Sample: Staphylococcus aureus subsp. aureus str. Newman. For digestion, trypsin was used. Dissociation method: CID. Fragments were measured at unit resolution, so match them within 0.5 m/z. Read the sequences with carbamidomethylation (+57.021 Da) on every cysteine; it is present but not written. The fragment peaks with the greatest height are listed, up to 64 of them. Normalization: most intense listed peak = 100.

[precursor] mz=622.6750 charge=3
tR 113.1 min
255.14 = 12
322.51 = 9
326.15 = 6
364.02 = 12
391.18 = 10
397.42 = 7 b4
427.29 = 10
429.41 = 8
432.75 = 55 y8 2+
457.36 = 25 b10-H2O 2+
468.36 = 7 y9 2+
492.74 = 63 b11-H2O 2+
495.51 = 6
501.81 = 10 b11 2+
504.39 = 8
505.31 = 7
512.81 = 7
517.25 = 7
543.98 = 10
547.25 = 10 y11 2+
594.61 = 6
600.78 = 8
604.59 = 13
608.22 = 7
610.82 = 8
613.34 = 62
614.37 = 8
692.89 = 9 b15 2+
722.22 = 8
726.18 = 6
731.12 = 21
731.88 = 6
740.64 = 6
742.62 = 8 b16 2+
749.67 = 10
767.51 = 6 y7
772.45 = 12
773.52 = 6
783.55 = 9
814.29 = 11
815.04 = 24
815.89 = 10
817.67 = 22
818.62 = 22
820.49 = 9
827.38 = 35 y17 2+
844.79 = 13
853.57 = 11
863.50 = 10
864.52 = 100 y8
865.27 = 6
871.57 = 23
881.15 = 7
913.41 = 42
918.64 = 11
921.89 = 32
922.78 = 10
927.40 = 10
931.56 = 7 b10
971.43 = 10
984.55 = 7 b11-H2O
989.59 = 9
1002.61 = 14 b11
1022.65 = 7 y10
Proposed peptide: VIAIDGFGASAPGDLVVEK[+8.0142]
Conf.: probable, 90%
PTMs: a heavy SILAC label on K19; Elemental formula: C78[13C]6H136N18[15N]2O27; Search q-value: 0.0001; Protein: Transketolase (tkt, P66962); Species: Staphylococcus aureus; Stretches of unproven order: V1-I2, A3-I4, D5-G8, G13-L15, V17-K19